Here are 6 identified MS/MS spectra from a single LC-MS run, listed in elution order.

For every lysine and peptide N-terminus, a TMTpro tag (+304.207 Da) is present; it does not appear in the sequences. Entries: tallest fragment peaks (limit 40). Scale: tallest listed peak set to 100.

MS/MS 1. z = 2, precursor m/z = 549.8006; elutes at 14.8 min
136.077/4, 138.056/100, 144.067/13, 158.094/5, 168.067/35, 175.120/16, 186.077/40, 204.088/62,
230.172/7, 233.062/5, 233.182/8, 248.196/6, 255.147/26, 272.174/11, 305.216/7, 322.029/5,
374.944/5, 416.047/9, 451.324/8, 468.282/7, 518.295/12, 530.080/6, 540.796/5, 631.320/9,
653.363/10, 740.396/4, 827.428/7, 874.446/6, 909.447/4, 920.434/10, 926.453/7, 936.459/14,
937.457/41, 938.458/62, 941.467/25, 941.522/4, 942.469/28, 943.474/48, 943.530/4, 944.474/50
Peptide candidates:
1. YGQSSPR | probable
Calculated monoisotopic mass: 1097.5790 Da; Error: +6.9 ppm
Ions assigned: 136.077 Imm-Y; 158.094 y1-NH3; 175.120 y1; 255.147 y2-NH3; 272.174 y2; 305.216 cleaved tag; 468.282 b1; 540.796 precursor-H2O++; 631.320 y6; 653.363 b3; 740.396 b4; 827.428 b5

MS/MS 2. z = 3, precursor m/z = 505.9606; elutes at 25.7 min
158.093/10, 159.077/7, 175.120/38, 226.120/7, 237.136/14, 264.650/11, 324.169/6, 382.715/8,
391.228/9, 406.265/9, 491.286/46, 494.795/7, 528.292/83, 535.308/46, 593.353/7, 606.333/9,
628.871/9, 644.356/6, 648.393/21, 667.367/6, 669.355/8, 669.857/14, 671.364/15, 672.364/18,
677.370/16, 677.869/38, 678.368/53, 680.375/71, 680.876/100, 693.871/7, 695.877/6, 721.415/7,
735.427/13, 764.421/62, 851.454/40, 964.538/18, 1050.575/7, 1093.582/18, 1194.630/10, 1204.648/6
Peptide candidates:
1. TELSPRPGAAGR | secure
Calculated monoisotopic mass: 1514.8490 Da; Error: +7.2 ppm
Ions assigned: 158.093 y1-NH3; 175.120 y1; 226.120 internal-PGA; 264.650 y6++; 382.715 y8-NH3++; 391.228 y8++; 406.265 b1; 491.286 y10++; 494.795 b6++; 528.292 y6; 535.308 b2; 648.393 b3; 667.367 y7-NH3; 735.427 b4; 764.421 y8-NH3; 851.454 y9-NH3; 964.538 y10-NH3; 1093.582 y11-NH3

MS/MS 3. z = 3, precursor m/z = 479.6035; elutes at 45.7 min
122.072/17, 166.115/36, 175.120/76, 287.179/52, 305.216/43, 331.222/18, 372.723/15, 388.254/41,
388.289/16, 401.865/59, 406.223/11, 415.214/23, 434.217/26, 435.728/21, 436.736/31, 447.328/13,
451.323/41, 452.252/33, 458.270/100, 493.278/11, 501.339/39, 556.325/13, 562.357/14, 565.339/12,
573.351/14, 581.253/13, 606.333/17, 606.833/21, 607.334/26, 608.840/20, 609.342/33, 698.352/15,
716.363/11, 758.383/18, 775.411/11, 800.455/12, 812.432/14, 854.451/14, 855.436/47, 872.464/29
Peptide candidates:
1. M(+15.99)IPSDLERR | secure
Calculated monoisotopic mass: 1435.7778 Da; Error: +7.6 ppm
Ions assigned: 166.115 y2++; 175.120 y1; 287.179 y4++; 305.216 cleaved tag; 331.222 y2; 436.736 y7++; 452.252 b1; 458.270 precursor-CH4SO+++; 493.278 y8++; 501.339 b2-CH4SO; 556.325 y4-NH3; 565.339 b2; 573.351 y4; 698.352 internal-PSDLER; 758.383 y6-NH3; 775.411 y6; 800.455 b5-CH4SO; 854.451 y7-H2O; 855.436 y7-NH3; 872.464 y7

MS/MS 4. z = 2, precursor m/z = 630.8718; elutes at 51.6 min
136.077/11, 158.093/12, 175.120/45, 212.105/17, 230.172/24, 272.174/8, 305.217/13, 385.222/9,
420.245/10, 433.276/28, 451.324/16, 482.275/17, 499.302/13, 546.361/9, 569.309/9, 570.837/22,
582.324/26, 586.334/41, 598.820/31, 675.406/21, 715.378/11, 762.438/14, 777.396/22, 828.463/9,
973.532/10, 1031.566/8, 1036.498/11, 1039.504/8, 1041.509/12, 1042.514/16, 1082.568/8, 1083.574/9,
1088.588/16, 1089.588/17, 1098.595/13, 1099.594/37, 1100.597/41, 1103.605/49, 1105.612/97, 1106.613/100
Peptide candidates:
1. QLESPNLR | secure
Calculated monoisotopic mass: 1259.7158 Da; Error: +10.5 ppm
Ions assigned: 158.093 y1-NH3; 175.120 y1; 305.217 cleaved tag; 385.222 y3-NH3; 433.276 b1; 482.275 y4-NH3; 499.302 y4; 546.361 b2; 569.309 y5-NH3; 586.334 y5; 675.406 b3; 715.378 y6; 762.438 b4; 828.463 y7; 973.532 b6

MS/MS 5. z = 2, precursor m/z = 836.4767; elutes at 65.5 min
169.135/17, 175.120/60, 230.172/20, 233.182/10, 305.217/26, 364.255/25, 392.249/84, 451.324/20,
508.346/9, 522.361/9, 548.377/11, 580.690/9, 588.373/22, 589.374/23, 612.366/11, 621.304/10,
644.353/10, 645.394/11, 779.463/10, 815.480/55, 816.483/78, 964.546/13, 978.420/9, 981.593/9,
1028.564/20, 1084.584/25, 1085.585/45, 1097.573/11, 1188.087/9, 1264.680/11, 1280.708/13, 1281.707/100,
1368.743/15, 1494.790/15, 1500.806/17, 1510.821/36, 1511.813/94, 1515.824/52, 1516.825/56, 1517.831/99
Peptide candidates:
1. SPVGPDQTQAVIR | probable
Calculated monoisotopic mass: 1670.9276 Da; Error: +6.7 ppm
Ions assigned: 175.120 y1; 305.217 cleaved tag; 364.255 a1; 392.249 b1; 588.373 b3; 645.394 b4; 815.480 y7; 1084.584 y10; 1280.708 y12

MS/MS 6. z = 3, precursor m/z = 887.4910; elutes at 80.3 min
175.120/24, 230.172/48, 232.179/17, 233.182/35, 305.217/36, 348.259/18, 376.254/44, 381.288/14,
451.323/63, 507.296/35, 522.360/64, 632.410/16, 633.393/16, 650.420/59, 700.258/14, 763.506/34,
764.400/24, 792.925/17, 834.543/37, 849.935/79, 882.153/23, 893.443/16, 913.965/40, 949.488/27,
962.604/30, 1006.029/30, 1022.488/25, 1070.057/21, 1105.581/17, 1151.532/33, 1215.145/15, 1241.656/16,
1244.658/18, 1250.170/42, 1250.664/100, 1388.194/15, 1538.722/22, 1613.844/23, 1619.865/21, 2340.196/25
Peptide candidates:
1. AMQEEEEKDQALQAK | secure
Calculated monoisotopic mass: 2659.4309 Da; Error: +7.6 ppm
Ions assigned: 305.217 cleaved tag; 348.259 a1; 376.254 b1; 451.323 y1; 507.296 b2; 522.360 y2; 632.410 y3-H2O; 633.393 y3-NH3; 650.420 y3; 763.506 y4; 764.400 b4; 834.543 y5; 849.935 b9++; 893.443 b5; 913.965 b10++; 949.488 b11++; 962.604 y6; 1006.029 b12++; 1022.488 b6; 1070.057 b13++; 1105.581 b14++; 1151.532 b7

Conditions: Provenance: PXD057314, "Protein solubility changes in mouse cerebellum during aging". The biological material was derived from Mus musculus. The sample: run type: fraction series; material: cerebellum; fraction: 54. The enzyme used for digestion was trypsin. Recorded with HCD fragmentation (instrument: Orbitrap Exploris 480).